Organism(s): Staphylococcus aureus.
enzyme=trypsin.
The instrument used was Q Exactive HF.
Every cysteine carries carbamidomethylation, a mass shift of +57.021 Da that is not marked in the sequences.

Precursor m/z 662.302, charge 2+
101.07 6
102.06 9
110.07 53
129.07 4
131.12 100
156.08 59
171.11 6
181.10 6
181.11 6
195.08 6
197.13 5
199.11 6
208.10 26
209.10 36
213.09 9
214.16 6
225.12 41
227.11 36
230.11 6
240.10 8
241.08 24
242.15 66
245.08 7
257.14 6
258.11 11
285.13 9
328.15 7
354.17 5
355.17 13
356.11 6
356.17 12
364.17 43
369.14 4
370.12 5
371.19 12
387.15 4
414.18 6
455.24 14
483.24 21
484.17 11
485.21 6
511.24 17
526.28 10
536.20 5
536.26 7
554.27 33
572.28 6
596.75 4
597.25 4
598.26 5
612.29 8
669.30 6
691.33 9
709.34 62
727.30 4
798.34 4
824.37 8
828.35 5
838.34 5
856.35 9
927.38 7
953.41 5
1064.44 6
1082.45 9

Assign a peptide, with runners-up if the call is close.
#1 LQEEDPTFHAH, 0.99

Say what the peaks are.
242.15 -> b2 | 709.34 -> y6 | 156.08 -> y1 | 110.07 -> imm H | 364.17 -> y3 | 225.12 -> b2-NH3 | 209.10 -> y2-H2O | 227.11 -> y2 | 554.27 -> PTFHA internal | 483.24 -> PTFH internal | 511.24 -> y4 | 355.17 -> y6++ | 371.19 -> b3 | 356.17 -> FHA internal | 258.11 -> QE internal | 1082.45 -> y9 | 691.33 -> y6-H2O | 213.09 -> DP internal | 285.13 -> FH internal | 102.06 -> imm E | 612.29 -> y5 | 824.37 -> y7 | 240.10 -> QE-H2O internal | 245.08 -> ED internal | 214.16 -> a2 | 181.10 -> PT-H2O internal | 257.14 -> FH-CO internal | 101.07 -> imm Q | 230.11 -> QE-CO internal | 199.11 -> PT internal | 1064.44 -> y9-H2O | 171.11 -> PT-CO internal | 953.41 -> y8 | 354.17 -> b3-NH3 | 597.25 -> b5-H2O | 387.15 -> QEE internal | 369.14 -> QEE-H2O internal | 596.75 -> y10-H2O++

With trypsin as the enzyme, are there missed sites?
The peptide contains none.